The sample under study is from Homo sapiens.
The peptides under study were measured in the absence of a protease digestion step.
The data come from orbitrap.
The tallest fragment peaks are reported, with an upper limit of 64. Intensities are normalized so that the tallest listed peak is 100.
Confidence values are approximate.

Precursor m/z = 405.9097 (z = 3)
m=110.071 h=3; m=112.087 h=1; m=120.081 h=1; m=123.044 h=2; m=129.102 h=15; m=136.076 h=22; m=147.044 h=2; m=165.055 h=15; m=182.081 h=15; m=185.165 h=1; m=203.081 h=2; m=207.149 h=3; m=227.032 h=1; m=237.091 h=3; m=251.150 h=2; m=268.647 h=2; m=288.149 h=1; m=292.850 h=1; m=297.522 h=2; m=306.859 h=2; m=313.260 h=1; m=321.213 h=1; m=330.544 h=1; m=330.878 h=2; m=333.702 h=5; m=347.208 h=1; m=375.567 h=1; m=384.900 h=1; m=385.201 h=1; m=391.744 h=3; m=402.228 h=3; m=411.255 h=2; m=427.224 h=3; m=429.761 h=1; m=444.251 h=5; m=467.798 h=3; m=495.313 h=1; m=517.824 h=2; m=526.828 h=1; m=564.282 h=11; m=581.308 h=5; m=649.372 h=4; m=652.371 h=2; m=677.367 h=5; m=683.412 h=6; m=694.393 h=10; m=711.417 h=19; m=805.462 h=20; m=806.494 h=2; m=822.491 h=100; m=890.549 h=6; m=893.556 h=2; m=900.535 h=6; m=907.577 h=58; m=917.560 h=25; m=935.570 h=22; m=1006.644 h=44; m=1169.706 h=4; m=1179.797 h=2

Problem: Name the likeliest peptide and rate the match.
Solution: RMRHLKIVY
Confidence in the match: near certain

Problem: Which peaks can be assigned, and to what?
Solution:
y1+	182.081
b2+	288.149
b3+	444.251
b4+	581.308
b5+	694.393
b6+	822.491
b7+	935.570
b8++	517.824
b3-NH3+	427.224
b4-NH3+	564.282
b5-NH3+	677.367
b6-NH3+	805.462
b7-H2O+	917.560
a7+	907.577
HL internal	251.150
immonium H	110.071
immonium R-NH3	112.087
immonium Y	136.076

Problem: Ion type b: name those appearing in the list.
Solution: b2, b3, b4, b5, b6, b7 and b8.

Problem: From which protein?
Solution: Large ribosomal subunit protein eL37 (RPL37, P61927), residues 63 to 71.